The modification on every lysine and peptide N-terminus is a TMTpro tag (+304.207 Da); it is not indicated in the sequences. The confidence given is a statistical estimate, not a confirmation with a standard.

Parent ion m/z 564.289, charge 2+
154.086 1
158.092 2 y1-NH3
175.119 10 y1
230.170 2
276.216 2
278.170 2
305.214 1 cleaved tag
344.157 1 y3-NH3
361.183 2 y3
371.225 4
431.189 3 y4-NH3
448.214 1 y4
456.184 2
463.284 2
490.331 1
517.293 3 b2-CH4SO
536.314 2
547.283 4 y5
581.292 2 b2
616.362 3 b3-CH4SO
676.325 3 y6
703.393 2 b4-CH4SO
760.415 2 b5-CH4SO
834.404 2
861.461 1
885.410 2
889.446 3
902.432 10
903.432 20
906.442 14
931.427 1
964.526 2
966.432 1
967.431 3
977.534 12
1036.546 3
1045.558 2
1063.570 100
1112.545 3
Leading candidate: M[Oxidation]EVSGER
P(correct): 90%
Modified residues: oxidation on M1
Theoretical neutral mass: 1126.5613 Da
Explained intensity: 17%
From protein: Nesprin-2 (Syne2, Q6ZWQ0)
Protein positions: 1959-1965
Organism: Mus musculus
Neutral mass: 1126.563 Da
Stretches of unproven order: G5-E6

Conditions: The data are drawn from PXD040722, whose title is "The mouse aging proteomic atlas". The sample is from Mus musculus. Sample details: strain: C57BL/6J; genotype: wild type; mixed in run: ages 6, 15, 24 and 30 months. The digesting enzyme was trypsin. Recorded on Orbitrap Fusion Lumos.